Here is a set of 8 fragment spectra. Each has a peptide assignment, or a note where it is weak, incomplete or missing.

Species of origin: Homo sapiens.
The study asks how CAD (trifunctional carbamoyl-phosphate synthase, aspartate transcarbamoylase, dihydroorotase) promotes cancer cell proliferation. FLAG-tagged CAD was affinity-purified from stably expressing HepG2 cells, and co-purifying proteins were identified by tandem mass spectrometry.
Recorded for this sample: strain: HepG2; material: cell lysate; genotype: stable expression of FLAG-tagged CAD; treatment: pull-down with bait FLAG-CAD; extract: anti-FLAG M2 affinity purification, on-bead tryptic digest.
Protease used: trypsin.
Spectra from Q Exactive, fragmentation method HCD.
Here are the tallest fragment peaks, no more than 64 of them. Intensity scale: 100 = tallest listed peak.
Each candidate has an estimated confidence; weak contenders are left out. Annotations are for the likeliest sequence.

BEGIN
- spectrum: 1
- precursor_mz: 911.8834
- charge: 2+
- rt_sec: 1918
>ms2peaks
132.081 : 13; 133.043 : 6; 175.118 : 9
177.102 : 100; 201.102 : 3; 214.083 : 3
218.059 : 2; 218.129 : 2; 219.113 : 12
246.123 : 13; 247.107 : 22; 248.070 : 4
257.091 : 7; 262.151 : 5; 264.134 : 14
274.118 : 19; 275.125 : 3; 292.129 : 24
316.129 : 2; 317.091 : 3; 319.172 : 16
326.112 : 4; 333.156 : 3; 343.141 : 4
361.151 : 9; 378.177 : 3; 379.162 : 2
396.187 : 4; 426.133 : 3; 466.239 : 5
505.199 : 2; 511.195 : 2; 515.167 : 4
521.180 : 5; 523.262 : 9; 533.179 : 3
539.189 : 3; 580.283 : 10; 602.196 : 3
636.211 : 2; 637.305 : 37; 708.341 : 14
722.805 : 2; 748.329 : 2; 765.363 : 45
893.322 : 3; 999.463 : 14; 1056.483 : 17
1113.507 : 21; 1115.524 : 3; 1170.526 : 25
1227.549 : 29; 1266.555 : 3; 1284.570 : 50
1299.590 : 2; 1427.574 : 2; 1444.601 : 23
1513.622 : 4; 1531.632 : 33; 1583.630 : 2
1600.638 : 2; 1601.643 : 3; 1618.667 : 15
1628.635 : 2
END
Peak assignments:
y1: 175.118
y2: 262.151
y3: 319.172
y4: 466.239
y5: 523.262
y6: 580.283
y7: 637.305
y8: 708.341
y9: 765.363
y11: 999.463
y12: 1056.483
y13: 1113.507
y14: 1170.526
y15: 1227.549
y16: 1284.570
y17: 1444.601
y17²⁺: 722.805
y18: 1531.632
y19: 1618.667
b2: 292.129
b3: 379.162
b4: 539.189
y9-NH3: 748.329
y16-H2O: 1266.555
y17-NH3: 1427.574
y18-H2O: 1513.622
y19-NH3: 1601.643
b2-H2O: 274.118
b3-H2O: 361.151
b4-H2O: 521.180
b10-H2O: 893.322
a1: 177.102
a2: 264.134
a4: 511.195
C(+57.02)G internal: 218.059
SC(+57.02) internal: 248.070
FGAG internal: 333.156
immonium C(cam): 133.043
First choice: (+57.02)-FSSC(+57.02)GGGGGSFGAGGGFGSR
Confidence: 0.65
Runners-up: n/a

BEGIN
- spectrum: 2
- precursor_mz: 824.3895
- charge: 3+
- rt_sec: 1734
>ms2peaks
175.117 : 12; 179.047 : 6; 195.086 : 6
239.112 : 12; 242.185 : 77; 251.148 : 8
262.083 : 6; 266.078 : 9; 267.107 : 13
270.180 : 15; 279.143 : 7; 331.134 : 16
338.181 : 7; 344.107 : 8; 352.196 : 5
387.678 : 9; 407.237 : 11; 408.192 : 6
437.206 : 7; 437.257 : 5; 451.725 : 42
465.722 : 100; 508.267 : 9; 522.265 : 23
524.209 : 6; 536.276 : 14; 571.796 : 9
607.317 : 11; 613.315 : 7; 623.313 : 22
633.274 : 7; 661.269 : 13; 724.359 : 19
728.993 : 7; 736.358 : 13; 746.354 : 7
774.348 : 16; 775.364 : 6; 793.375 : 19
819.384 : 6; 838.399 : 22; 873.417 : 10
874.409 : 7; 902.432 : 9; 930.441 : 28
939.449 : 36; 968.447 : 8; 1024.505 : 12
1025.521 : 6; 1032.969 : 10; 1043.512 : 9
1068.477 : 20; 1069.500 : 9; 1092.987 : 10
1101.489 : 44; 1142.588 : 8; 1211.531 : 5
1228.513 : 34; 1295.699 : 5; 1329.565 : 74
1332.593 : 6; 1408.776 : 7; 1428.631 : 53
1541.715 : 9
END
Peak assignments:
y1: 175.117
y2: 338.181
y5: 623.313
y6: 724.359
y7: 838.399
y8: 939.449
y9: 1068.477
y10: 1228.513
y11: 1329.565
y12: 1428.631
y13: 1541.715
y17²⁺: 968.447
y18²⁺: 1032.969
y19²⁺: 1101.489
b2: 270.180
b3: 407.237
b4: 536.276
b5: 607.317
b6: 736.358
b7: 793.375
b8: 930.441
b8²⁺: 465.722
b9: 1043.512
b9²⁺: 522.265
b10: 1142.588
b10²⁺: 571.796
b15²⁺: 874.409
y19-NH3²⁺: 1092.987
b7-H2O: 775.364
b9-H2O: 1025.521
b11-H2O²⁺: 613.315
a2: 242.185
GH internal: 195.086
HE-CO internal: 239.112
LH internal: 251.148
TC(+57.02) internal: 262.083
HE internal: 267.107
First choice: (+57.02)-VLHEAEGHIVTC(+57.02)ETNTGEVYR
Confidence: 0.65
Runners-up: n/a

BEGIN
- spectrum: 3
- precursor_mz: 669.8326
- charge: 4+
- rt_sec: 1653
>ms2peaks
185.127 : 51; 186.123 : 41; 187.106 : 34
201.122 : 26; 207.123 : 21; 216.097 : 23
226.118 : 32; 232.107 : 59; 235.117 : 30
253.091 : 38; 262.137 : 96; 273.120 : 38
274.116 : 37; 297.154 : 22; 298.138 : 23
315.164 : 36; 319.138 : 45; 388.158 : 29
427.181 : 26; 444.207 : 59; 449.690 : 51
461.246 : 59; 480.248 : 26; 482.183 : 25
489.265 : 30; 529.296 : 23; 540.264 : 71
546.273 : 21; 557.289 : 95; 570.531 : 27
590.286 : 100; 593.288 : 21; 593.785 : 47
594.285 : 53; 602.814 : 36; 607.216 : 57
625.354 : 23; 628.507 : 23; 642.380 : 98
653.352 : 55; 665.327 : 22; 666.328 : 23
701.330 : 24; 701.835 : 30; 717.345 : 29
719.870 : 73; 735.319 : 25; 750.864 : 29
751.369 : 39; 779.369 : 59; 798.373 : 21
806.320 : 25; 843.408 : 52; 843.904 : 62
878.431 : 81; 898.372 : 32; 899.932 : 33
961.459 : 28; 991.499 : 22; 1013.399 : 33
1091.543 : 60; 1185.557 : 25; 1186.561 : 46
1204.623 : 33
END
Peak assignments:
y4: 461.246
y5: 590.286
y10: 1091.543
y10²⁺: 546.273
y11: 1204.623
y11²⁺: 602.814
y13²⁺: 719.870
y13³⁺: 480.248
y15²⁺: 843.408
y16²⁺: 899.932
y21³⁺: 798.373
b2: 185.127
b6: 665.327
b7: 779.369
b8: 878.431
a7: 751.369
GAS internal: 216.097
y15²⁺ isotope: 843.904
First choice: ALVDHENVISC(+57.02)PHLGASTK(+57.02)EAQSR
Confidence: 0.35
Runners-up: n/a

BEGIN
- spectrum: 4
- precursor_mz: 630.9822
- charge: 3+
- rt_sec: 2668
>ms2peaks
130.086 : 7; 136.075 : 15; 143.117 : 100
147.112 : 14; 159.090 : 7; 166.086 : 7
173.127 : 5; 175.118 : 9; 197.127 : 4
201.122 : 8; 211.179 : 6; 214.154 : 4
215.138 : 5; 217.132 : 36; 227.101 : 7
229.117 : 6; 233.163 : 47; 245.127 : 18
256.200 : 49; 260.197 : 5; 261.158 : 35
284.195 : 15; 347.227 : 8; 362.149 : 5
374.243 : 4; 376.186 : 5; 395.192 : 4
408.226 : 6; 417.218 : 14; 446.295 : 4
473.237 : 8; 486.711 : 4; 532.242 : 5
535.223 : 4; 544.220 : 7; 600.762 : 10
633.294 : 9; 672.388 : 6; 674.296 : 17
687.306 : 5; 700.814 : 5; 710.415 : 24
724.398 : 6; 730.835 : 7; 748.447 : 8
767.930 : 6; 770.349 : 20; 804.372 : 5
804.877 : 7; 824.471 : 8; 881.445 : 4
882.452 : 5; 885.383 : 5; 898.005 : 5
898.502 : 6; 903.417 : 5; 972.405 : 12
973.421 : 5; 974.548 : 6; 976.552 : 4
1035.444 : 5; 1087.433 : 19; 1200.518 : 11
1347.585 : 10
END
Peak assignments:
y1: 175.118
y3: 417.218
y4: 532.242
y5: 633.294
y6: 770.349
y7: 885.383
y8: 972.405
y8²⁺: 486.711
y9: 1087.433
y9²⁺: 544.220
y10: 1200.518
y10²⁺: 600.762
y11: 1347.585
y11²⁺: 674.296
y12²⁺: 730.835
y13²⁺: 804.372
b2: 284.195
a1: 143.117
a2: 256.200
ID-CO internal: 201.122
ID internal: 229.117
LF-CO internal: 233.163
LF internal: 261.158
LFI internal: 374.243
FID internal: 376.186
FIF internal: 408.226
y13²⁺ isotope: 804.877
First choice: (+57.02)-ILFIFIDSDHTDNQR
Confidence: 0.55
Runners-up: n/a

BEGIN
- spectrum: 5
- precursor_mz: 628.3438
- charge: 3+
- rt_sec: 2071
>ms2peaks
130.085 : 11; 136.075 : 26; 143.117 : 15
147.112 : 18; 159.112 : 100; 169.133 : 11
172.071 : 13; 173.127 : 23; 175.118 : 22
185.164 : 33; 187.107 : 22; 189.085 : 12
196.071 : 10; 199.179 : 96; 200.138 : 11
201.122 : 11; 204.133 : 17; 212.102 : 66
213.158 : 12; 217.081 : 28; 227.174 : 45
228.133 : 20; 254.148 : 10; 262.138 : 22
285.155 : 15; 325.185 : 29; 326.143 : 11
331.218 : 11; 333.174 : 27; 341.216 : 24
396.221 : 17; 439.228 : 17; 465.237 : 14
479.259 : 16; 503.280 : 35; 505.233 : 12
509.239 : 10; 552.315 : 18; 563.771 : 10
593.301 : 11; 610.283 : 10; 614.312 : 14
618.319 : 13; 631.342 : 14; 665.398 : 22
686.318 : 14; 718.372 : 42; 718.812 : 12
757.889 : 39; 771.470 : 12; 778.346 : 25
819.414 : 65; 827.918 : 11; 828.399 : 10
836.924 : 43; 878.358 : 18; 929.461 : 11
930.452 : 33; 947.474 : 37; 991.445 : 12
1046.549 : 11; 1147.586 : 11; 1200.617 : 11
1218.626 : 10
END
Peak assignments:
y1: 147.112
y2: 262.138
y3: 333.174
y5: 503.280
y6: 631.342
y7: 718.372
y8: 819.414
y9: 947.474
y10: 1046.549
y11: 1147.586
y12: 1218.626
b2: 227.174
b3: 341.216
b5: 552.315
b6: 665.398
y1-NH3: 130.085
y6-NH3: 614.312
y9-H2O: 929.461
y9-NH3: 930.452
y9-H2O²⁺: 465.237
y12-H2O: 1200.617
a2: 199.179
TV-CO internal: 173.127
TS internal: 189.085
IN-CO internal: 200.138
TV internal: 201.122
NP internal: 212.102
IN internal: 228.133
INP internal: 325.185
NPN internal: 326.143
PNIA internal: 396.221
INPN internal: 439.228
First choice: LINPNIATVQTSQGLADK
Confidence: 0.99
Runners-up: n/a
Precursor mass error: -3.4 ppm | Matched intensity: 56% | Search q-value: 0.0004

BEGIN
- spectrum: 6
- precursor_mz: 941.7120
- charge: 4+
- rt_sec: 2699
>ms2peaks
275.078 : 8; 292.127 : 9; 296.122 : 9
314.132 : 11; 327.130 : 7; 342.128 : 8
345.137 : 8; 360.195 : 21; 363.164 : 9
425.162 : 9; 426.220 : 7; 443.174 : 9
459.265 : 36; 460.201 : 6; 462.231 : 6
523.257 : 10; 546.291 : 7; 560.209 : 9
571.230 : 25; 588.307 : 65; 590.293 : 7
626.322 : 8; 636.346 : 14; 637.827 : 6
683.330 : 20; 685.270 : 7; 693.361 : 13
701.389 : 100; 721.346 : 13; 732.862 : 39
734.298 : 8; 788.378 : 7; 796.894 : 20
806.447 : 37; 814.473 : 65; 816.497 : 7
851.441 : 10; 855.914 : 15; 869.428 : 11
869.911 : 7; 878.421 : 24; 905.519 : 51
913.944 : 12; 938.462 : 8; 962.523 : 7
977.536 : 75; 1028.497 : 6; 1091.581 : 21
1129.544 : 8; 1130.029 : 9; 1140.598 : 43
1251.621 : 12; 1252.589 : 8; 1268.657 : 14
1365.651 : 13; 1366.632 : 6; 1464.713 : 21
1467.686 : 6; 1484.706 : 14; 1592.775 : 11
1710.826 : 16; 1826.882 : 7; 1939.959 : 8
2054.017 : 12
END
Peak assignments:
y3: 360.195
y4: 459.265
y5: 588.307
y6: 701.389
y7: 814.473
y8: 977.536
y9: 1140.598
y10: 1268.657
y14: 1710.826
y14²⁺: 855.914
b4: 523.257
b5: 636.346
b6: 693.361
b7: 806.447
b8: 905.519
b9: 962.523
b10: 1091.581
b10²⁺: 546.291
b11: 1251.621
b12: 1365.651
b12²⁺: 683.330
b13: 1464.713
b13²⁺: 732.862
b14: 1592.775
b14²⁺: 796.894
b15²⁺: 878.421
b16: 1826.882
b16²⁺: 913.944
b17: 1939.959
b18: 2054.017
y10-NH3²⁺: 626.322
y12-NH3: 1467.686
b14-NH3²⁺: 788.378
b15-H2O²⁺: 869.428
b15-NH3²⁺: 869.911
C(+57.02)N internal: 275.078
QY internal: 292.127
PES-H2O internal: 296.122
PES internal: 314.132
YY internal: 327.130
SEQ internal: 345.137
QYA internal: 363.164
PESE internal: 443.174
VQYA internal: 462.231
PESEQ internal: 571.230
PESEQY internal: 734.298
First choice: VTQH(+57.02)LGIVGEC(+57.02)NVQYALNPESEQYYIIEVNAR
Confidence: 0.60
Runners-up: (+57.02)-VTQHLGIVGEC(+57.02)NVQYALNPESEQYYIIEVNAR (0.05)
These differ only in where the modification sits.

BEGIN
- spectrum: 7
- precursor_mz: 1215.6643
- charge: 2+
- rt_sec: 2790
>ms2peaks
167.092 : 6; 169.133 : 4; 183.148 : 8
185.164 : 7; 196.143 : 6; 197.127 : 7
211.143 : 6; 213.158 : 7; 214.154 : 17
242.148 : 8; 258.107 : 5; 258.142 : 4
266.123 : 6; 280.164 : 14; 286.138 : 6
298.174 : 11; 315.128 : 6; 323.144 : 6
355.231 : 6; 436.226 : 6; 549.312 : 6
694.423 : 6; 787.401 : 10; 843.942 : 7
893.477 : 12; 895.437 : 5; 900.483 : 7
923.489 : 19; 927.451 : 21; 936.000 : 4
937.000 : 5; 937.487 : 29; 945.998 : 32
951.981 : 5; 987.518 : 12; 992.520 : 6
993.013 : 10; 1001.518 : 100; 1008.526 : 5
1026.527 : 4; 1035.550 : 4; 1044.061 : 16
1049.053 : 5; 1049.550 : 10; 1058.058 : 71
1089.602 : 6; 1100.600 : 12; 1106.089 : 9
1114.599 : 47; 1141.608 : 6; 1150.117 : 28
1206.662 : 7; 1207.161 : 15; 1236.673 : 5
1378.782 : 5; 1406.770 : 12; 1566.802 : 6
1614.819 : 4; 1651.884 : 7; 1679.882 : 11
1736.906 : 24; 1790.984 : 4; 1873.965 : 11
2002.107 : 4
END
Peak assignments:
y6: 694.423
y16: 1790.984
y18: 2002.107
b2: 213.158
b8: 893.477
b10: 1089.602
b11: 1236.673
b13: 1406.770
b14: 1566.802
b15: 1679.882
b16: 1736.906
b17: 1873.965
b17²⁺: 937.487
b18²⁺: 1001.518
b19²⁺: 1058.058
b20²⁺: 1114.599
b21²⁺: 1150.117
b18-H2O²⁺: 992.520
b18-NH3²⁺: 993.013
b19-H2O²⁺: 1049.053
b19-NH3²⁺: 1049.550
b20-NH3²⁺: 1106.089
b21-NH3²⁺: 1141.608
a2: 185.164
a13: 1378.782
a15: 1651.884
precursor-H2O²⁺: 1206.662
precursor-NH3²⁺: 1207.161
PV-CO internal: 169.133
PV internal: 197.127
QL-CO internal: 214.154
QL internal: 242.148
HQ internal: 266.123
GHQ internal: 323.144
QLL internal: 355.231
LGHQ internal: 436.226
First choice: VLSEPNPRPVFGIC(+57.02)LGHQLLAL
Confidence: 0.99
Runners-up: n/a
Precursor mass error: -4.6 ppm | Matched intensity: 68% | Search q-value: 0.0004

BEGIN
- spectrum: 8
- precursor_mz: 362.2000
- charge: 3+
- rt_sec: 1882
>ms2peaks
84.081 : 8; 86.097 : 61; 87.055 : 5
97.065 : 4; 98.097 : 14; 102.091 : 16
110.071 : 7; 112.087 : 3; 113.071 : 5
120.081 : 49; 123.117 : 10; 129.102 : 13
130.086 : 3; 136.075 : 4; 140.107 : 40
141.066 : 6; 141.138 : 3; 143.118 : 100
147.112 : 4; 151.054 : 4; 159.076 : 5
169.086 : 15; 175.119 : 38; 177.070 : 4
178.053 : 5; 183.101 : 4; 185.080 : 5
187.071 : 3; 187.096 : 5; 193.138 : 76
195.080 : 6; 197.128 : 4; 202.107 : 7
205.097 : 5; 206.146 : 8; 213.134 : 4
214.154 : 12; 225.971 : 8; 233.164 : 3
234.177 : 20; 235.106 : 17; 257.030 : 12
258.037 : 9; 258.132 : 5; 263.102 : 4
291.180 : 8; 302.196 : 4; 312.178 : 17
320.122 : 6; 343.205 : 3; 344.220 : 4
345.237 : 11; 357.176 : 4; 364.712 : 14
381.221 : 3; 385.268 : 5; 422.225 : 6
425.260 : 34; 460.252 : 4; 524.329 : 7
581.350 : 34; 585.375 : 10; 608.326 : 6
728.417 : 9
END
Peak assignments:
y1: 175.119
y2: 312.178
y3: 425.260
y3²⁺: 213.134
y4: 524.329
y5: 581.350
y5²⁺: 291.180
y6: 728.417
y6²⁺: 364.712
y7²⁺: 422.225
b3: 357.176
a1: 143.118
a2: 214.154
AD-CO internal: 159.076
AD internal: 187.071
FG internal: 205.097
DF-CO internal: 235.106
DF internal: 263.102
DFG internal: 320.122
immonium L/I: 86.097
immonium H: 110.071
immonium R-NH3: 112.087
immonium F: 120.081
First choice: (+57.02)-LADFGVLHR
Confidence: 0.70
Runners-up: n/a